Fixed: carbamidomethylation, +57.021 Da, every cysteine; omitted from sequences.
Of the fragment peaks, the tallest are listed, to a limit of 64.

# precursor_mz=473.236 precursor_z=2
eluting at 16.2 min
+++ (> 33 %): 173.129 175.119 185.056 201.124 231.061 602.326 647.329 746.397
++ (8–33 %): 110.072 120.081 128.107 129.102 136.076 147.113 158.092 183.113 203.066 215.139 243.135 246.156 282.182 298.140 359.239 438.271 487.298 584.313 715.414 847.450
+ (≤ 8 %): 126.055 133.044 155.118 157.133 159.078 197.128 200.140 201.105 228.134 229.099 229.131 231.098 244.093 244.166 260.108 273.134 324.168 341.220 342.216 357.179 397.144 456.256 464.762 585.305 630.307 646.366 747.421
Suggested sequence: DDIENIAR (secure, 99%)
Modifications: none
Chemical formula: C38H64N12O16
Calculated mass: 944.4563 Da
Backbone bonds with an ion: 5 of 7
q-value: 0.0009
Source protein: SWI/SNF-related matrix-associated actin-dependent regulator of chromatin subfamily A member 5 (SMARCA5, O60264)
Order not shown by the fragments: E4-N5
Fragment ions:
- y1-NH3, 158.092
- y1, 175.119
- a2, 203.066
- y2-NH3, 229.131
- b2, 231.061
- y2, 246.156
- y3-NH3, 342.216
- IEN internal, 357.179
- y3, 359.239
- y4-NH3, 456.256
- y5-H2O, 584.313
- y5-NH3, 585.305
- y5, 602.326
- y6, 715.414

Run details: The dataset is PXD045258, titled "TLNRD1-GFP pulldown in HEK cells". The sample analysed here came from Homo sapiens. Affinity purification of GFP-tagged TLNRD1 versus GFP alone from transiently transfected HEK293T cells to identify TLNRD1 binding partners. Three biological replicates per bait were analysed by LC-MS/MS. The proteins were cleaved with trypsin. Spectra from Orbitrap Fusion Lumos, fragmentation method HCD.